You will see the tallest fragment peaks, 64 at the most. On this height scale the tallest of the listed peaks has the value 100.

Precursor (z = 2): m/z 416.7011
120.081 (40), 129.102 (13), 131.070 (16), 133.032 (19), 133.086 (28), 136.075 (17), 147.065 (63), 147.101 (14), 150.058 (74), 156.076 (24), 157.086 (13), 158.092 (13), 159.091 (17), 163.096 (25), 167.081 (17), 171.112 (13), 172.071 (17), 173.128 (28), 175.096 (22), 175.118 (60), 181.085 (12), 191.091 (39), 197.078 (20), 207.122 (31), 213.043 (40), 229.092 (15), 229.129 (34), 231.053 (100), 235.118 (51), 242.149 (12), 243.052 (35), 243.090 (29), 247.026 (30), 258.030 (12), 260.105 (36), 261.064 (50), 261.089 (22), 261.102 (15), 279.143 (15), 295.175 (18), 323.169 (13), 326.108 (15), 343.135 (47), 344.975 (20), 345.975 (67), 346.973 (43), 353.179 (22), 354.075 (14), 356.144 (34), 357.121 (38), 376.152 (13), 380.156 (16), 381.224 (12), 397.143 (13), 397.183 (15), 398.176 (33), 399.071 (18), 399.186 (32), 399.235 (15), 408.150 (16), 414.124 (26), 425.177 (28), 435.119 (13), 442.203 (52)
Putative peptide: NGGNVLQM (prob. 98%)
Mass error: -3.9 ppm; Share of listed intensity explained: 17%; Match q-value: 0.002; Protein: Deoxycytidine kinase (DCK, P27707); Observed mass: 831.388 Da; Residues whose order the peaks leave open: N1-G2, L6-Q7
Assigned peaks:
| m/z | ion |
|---|---|
| 150.058 | y1 |
| 442.203 | b5 |
| 343.135 | b4 |
| 260.105 | y2-H2O |
| 425.177 | b5-NH3 |
| 261.089 | y2-NH3 |
| 172.071 | b2 |
| 229.092 | b3 |
| 326.108 | b4-NH3 |

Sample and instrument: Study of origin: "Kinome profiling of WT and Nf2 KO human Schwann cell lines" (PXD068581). The sample was prepared from Homo sapiens. The sample: strain: hTERT ipn02.3 2lambda Schwann cell line; material: cultured Schwann cells; genotype: NF2 knockout; clone: NF2 knockout clone 3; medium: DMEM with 10% fetal bovine serum; extract: multiplexed kinase inhibitor bead (MIB) enrichment. For digestion, trypsin was used. Instrument: Q Exactive HF (fragmentation by HCD).